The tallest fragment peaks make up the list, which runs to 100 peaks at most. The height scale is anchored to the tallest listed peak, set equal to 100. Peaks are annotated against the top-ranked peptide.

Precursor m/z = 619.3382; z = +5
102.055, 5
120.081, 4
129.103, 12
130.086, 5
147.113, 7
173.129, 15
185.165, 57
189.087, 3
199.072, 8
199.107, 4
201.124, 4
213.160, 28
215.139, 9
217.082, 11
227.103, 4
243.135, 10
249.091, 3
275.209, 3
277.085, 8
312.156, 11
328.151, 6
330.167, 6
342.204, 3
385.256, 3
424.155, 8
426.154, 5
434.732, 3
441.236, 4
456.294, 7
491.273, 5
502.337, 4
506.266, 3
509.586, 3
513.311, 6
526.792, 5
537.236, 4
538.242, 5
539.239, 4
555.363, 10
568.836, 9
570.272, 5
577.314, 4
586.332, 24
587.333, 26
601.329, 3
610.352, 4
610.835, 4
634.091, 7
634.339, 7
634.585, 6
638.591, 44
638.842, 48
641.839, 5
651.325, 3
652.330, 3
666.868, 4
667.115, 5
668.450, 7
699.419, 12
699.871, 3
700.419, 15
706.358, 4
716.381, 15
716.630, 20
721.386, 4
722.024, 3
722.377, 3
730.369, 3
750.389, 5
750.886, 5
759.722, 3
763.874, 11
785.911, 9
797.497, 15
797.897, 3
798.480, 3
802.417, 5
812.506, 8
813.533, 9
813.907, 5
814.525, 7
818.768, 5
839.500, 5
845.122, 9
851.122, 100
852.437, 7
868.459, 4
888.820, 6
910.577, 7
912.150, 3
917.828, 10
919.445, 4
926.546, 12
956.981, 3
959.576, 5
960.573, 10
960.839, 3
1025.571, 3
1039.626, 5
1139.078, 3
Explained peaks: y22^3+ = 851.12; a2 = 185.17; b2 = 213.16; y8 = 926.55; y1-H2O = 129.10; internal-LES-H2O = 312.16; y24^3+ = 917.83; y14^2+ = 785.91; y1 = 147.11; y23^3+ = 888.82; y9^2+ = 513.31; internal-LES = 330.17; b22^3+ = 818.77; y13^2+ isotope = 750.89; immonium E = 102.06; y13^2+ = 750.39; y1-NH3 = 130.09; y4 = 502.34; y12^2+ = 699.87; b3 = 342.20; y2 = 275.21; y25^3+ = 960.84
Ranking: {"VLESIPEELRDKIATEEDVSSIHNLKK": "50%", "VIESIPEELRDKIATEEDVSSIHNLKK": "50%"}
I/L variants: identical fragment masses.
Another precursor seems to contribute: TPEIEIVAPIR [z=2] - b2 = 199.11; b3 = 328.15; y3 = 385.26; b4 = 441.24; y4 = 456.29; y5 = 555.36; y6 = 668.45; y7 = 797.50; y8 = 910.58; y9 = 1039.63

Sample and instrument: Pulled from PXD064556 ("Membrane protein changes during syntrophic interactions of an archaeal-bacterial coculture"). The study's record names Nitratidesulfovibrio vulgaris str. Hildenborough and Methanococcus maripaludis S2. Stationary-phase cells pelleted, washed, sonicated in Tris; 100 µg protein reduced, alkylated and trypsin-digested by protein aggregation capture; peptides analysed by EASY nanoLC1000 with Orbitrap Exploris 480 MS/MS, label-free. Conditions of this sample: treatment: monoculture; material: whole cells; medium: CCMA medium, anaerobic, 37 °C; time: stationary phase. Cleavage enzyme: trypsin. Acquisition: HCD on Orbitrap Exploris 480.